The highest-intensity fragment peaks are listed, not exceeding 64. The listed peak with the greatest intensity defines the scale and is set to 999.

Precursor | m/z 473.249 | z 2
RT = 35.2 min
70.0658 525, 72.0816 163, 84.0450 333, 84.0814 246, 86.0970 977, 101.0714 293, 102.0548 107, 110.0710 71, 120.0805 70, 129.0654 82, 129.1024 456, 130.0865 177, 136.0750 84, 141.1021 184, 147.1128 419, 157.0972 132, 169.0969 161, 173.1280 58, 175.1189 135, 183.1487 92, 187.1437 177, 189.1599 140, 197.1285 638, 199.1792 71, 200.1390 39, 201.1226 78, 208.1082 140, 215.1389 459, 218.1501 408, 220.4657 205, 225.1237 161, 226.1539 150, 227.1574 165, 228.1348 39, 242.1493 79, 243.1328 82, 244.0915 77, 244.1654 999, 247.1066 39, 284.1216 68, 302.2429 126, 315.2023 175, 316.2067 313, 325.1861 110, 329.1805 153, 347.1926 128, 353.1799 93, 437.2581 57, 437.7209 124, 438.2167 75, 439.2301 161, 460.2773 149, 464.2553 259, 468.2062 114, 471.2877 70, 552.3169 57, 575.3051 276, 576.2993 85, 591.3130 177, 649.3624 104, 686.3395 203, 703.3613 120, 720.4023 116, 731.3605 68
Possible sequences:
#1 ELQDLEAK - 0.99
Mods: none; Chemical formula: C40H68N10O16; Share of listed intensity explained: 45%; Bond coverage: 6 of 7; Protein: L-gulonate 3-dehydrogenase (Had1, Q9VXI1); Residues: 51-58; Measured neutral mass: 944.483 Da
Labelled peaks: imm. E-18 (84.0450); imm. K-17 (84.0814); imm. L/I (86.0970); imm. Q (101.0714); a1 (102.0548); y1-18 (129.1024); y1-17 (130.0865); y1 (147.1128); y2-18 (200.1390); y2-17 (201.1226); a2 (215.1389); y2 (218.1501); b2-18 (225.1237); b2 (243.1328); y3-18 (329.1805); y3 (347.1926); b3-18 (353.1799); y4 (460.2773); b4-18 (468.2062); y5 (575.3051); y6-17 (686.3395); y6 (703.3613)

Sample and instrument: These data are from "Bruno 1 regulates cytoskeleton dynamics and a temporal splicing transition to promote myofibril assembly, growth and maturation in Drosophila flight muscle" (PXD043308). The sample originates from Drosophila melanogaster. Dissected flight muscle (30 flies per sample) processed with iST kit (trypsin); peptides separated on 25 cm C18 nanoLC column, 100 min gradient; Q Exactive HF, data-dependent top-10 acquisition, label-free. Recorded for this sample: material: flight muscle. The protein sample was treated with trypsin for digestion. Acquisition details: instrument Q Exactive HF, fragmentation HCD.